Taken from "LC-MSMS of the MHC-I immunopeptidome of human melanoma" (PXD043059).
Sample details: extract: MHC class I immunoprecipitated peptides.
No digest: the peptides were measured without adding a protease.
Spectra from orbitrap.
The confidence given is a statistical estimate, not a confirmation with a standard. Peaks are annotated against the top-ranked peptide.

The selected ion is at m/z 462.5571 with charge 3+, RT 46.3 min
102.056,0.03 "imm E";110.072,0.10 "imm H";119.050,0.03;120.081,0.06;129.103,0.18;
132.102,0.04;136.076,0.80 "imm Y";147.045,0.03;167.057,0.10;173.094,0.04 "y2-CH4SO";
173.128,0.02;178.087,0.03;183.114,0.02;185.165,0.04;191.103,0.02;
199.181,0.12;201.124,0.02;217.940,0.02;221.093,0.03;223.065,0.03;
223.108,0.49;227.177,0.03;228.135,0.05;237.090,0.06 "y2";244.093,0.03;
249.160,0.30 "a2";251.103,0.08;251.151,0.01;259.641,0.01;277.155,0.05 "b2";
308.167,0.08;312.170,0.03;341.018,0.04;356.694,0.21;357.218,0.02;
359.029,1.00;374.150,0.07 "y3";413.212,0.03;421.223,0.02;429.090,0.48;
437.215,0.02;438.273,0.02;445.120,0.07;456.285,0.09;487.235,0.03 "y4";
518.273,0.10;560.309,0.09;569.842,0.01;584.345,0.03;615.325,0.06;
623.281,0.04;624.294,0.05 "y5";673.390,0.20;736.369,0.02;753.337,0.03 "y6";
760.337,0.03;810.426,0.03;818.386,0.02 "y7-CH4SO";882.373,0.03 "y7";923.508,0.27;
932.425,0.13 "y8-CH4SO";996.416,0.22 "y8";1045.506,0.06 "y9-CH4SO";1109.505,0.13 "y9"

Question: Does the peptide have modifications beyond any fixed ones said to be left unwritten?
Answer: Yes, modified as follows: oxidation on M10.

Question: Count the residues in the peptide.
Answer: It has 11 residues.

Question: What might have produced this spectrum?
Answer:
1. YLINEEHIHM(ox)A (99%)